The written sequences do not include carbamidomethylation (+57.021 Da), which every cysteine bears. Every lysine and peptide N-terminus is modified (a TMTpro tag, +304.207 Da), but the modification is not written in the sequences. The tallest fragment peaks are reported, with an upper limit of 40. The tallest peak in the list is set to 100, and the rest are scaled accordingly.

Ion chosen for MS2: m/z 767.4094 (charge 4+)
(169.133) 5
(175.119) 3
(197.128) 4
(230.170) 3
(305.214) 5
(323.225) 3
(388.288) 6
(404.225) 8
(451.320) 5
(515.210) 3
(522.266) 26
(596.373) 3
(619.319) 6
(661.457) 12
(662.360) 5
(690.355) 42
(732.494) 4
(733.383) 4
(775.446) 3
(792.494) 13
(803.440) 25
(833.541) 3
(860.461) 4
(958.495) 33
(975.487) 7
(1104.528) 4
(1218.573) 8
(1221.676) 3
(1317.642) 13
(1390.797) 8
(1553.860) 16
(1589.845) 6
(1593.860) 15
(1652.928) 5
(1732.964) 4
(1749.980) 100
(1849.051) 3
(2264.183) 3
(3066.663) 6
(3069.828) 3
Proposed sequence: GCPALGDENVPVYKPQTLDTQR (0.99)
Modified residues: only the fixed ones
Formula: C121[13C]14H218N32[15N]4O42S
Calculated mass: 3065.6101 Da
Precursor error: -0.5 ppm
Explained intensity: 84%
Cleavages seen: 16 of 21
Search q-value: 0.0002
Measured neutral mass: 3065.608 Da
Residues the ladder does not order: G1-C2, P15-Q16, T17-D19, T20-Q21
Peak assignments: 169.133 VP-CO internal, 175.119 y1+, 197.128 VP internal, 305.214 whole tag, 404.225 y3+, 522.266 b2+, 596.373 YK internal, 619.319 b3+, 662.360 a4+, 690.355 b4+, 733.383 y6+, 775.446 a5+, 792.494 PVYK internal, 803.440 b5+, 860.461 b6+, 958.495 y8+, 975.487 b7+, 1104.528 b8+, 1218.573 b9+, 1317.642 b10+, 1390.797 y9+, 1553.860 y10+, 1652.928 y11+, 1732.964 y12-NH3+, 1749.980 y12+, 1849.051 y13+, 2264.183 y17+

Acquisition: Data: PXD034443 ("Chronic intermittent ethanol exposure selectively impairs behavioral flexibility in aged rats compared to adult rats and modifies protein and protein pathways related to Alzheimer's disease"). The biological material was derived from Rattus norvegicus. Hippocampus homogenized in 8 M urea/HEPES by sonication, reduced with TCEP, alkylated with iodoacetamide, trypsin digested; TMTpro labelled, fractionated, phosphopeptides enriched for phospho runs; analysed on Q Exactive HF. Sample details: material: hippocampus; time: young adult (8 weeks old at start); tmt mix: ethanol gavage and water gavage rats; fraction: 24. Proteins were proteolysed with trypsin. Instrument used: Q Exactive HF.